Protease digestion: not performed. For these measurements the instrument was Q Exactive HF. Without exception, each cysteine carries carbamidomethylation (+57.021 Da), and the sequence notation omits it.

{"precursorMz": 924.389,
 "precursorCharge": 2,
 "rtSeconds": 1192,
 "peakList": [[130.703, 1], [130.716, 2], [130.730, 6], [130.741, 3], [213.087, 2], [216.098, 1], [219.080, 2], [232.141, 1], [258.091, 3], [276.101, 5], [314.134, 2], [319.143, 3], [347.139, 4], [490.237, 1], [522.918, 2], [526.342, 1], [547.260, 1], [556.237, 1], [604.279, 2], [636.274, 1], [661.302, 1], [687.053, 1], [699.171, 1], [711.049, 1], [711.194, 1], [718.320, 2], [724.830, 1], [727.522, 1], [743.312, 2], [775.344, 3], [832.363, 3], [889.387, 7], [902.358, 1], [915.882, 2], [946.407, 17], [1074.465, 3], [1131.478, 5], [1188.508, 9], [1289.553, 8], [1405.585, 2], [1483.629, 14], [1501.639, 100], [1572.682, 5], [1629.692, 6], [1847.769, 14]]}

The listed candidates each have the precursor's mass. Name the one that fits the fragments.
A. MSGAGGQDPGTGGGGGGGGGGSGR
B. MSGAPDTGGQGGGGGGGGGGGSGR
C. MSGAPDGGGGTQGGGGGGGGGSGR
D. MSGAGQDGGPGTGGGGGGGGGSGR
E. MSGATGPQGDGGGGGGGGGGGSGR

B, namely MSGAPDTGGQGGGGGGGGGGGSGR. Matching the b and y ions to the spectrum gives 15 for A, 20 for B, 15 for C, 14 for D and 17 for E.

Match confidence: 99%
Assignments: [(213.087, "int PD"), (216.098, "int SGA"), (219.080, "b2"), (232.141, "y2"), (258.091, "b3-H2O"), (276.101, "b3"), (314.134, "int PDT"), (319.143, "a4"), (347.139, "b4"), (490.237, "y6"), (547.260, "y7"), (556.237, "int PDTGGQ"), (604.279, "y8"), (636.274, "y18-H2O²⁺"), (661.302, "y9"), (718.320, "y10"), (775.344, "y11"), (832.363, "y12"), (889.387, "y13"), (915.882, "precursor-NH3²⁺"), (946.407, "y14"), (1074.465, "y15"), (1131.478, "y16"), (1188.508, "y17"), (1289.553, "y18"), (1483.629, "y20-H2O"), (1501.639, "y20"), (1572.682, "y21"), (1629.692, "y22"), (1847.769, "precursor")]